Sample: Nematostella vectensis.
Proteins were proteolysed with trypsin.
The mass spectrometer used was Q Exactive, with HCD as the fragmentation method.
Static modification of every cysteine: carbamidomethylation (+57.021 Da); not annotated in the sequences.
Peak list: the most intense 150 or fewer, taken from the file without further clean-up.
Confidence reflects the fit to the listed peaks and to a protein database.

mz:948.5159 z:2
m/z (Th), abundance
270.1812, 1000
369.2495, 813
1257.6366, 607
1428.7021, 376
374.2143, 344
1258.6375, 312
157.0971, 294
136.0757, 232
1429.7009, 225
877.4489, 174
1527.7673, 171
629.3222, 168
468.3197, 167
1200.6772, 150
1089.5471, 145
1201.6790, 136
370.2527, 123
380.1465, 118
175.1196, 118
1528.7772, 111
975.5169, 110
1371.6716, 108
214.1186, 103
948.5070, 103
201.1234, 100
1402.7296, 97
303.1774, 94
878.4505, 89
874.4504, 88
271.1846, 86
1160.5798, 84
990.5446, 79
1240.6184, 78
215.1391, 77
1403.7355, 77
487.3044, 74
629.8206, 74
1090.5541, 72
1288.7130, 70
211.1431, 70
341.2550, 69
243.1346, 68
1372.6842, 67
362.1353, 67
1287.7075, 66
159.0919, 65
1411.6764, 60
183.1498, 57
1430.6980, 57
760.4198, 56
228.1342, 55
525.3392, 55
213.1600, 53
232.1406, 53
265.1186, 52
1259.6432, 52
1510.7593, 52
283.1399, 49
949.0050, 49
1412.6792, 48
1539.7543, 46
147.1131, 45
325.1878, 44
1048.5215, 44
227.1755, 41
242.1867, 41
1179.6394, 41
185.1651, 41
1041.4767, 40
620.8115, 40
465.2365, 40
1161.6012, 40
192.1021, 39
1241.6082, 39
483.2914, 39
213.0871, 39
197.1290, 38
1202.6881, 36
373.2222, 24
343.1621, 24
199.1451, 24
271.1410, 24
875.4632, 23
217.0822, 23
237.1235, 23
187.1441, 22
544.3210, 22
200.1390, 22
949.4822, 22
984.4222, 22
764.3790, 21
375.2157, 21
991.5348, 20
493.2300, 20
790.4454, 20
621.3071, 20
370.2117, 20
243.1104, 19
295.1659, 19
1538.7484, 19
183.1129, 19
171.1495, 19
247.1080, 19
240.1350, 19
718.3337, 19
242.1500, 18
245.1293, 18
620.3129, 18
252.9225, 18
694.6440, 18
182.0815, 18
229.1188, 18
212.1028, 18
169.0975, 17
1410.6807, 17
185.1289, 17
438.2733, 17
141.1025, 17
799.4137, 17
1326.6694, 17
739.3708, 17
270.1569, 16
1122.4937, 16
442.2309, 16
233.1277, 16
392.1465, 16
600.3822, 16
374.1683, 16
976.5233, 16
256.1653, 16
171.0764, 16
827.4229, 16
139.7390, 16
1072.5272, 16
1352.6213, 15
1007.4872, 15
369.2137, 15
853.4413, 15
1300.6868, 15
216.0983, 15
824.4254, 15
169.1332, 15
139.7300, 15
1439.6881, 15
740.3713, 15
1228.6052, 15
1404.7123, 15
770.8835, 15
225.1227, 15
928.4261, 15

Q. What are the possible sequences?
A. {"(+43.01)-ILVVGNPANTNCLIAQR": "good"}

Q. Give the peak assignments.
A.
- internal PA-CO, 141.1025
- b1, 157.0971
- internal PA, 169.0975
- internal VV-CO, 171.1495
- y1, 175.1196
- internal IA, 185.1289
- internal LV-CO, 185.1651
- internal VV, 199.1451
- internal NP, 212.1028
- internal LV, 213.1600
- internal NT, 216.0983
- internal LI, 227.1755
- a2, 242.1867
- internal VVG, 256.1653
- b2, 270.1812
- internal VGN, 271.1410
- b2 iso1, 271.1846
- internal NPA, 283.1399
- y2, 303.1774
- a3, 341.2550
- b3, 369.2495
- b3 iso1, 370.2527
- y3, 374.2143
- y3 iso1, 375.2157
- b4, 468.3197
- b5, 525.3392
- y5, 600.3822
- y11-H2O++, 620.3129
- y11-NH3++, 620.8115
- y11++, 629.3222
- y11++ iso1, 629.8206
- y6, 760.4198
- b8-NH3, 790.4454
- y7, 874.4504
- prec++, 948.5070
- prec++ iso1, 949.0050
- y9-NH3, 1072.5272
- y9, 1089.5471
- y9 iso1, 1090.5541
- y10, 1160.5798
- y11-NH3, 1240.6184
- y11, 1257.6366
- y11 iso1, 1258.6375
- y11 iso2, 1259.6432
- y12, 1371.6716
- y12 iso1, 1372.6842
- y13-H2O, 1410.6807
- y13-NH3, 1411.6764
- y13-NH3 iso1, 1412.6792
- y13, 1428.7021
- y13 iso1, 1429.7009
- y13 iso2, 1430.6980
- y14, 1527.7673
- y14 iso1, 1528.7772

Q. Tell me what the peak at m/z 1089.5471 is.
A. The identity of the m/z 1089.5471 peak is y9: the last 9 residues (NTNCLIAQR), charge 1+.

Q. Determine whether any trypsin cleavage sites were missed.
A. It has none.